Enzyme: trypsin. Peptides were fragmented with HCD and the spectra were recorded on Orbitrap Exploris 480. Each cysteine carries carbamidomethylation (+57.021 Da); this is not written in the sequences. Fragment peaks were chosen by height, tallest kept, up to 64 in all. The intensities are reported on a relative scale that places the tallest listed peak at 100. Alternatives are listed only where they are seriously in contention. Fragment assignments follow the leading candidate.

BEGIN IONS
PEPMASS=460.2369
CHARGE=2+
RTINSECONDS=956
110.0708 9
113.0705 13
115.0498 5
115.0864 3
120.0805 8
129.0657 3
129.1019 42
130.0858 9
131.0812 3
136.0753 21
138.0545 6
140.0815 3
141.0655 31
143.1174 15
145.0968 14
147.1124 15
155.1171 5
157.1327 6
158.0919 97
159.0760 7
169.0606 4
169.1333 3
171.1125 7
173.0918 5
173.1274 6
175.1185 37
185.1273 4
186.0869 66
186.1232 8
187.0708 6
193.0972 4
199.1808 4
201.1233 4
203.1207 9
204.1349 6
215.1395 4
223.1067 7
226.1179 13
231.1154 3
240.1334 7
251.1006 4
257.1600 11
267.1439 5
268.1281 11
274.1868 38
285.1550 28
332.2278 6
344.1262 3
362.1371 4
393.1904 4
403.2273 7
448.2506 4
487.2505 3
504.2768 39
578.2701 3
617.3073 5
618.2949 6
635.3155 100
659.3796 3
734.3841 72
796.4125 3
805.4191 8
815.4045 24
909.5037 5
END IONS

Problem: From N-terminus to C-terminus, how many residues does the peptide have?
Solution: Number of residues: 8.

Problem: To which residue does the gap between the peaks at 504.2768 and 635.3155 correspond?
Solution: Delta = 131.0387; match: methionine (M) (residue mass 131.0405).

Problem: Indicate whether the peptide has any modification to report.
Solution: Nope.

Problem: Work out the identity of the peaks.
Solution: 175.1185 y1 +R, 274.1868 y2 +V, 403.2273 y3 +E, 504.2768 y4 +T, 635.3155 y5 +M, 734.3841 y6 +V, 805.4191 y7 +A, 186.0869 b2 +NA, 285.1550 b3 +V, 487.2505 y4-NH3, 617.3073 y5-H2O, 618.2949 y5-NH3, 169.0606 b2-NH3, 267.1439 b3-H2O, 268.1281 b3-NH3, 158.0919 a2, 257.1600 a3, 143.1174 int. AV-CO, 171.1125 int. AV, 203.1207 int. VM-CO, 231.1154 int. VM, 344.1262 int. MTE-H2O, 362.1371 int. MTE

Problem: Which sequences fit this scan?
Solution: {"NAVMTEVR": "99%"}

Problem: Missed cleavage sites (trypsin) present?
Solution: There are none.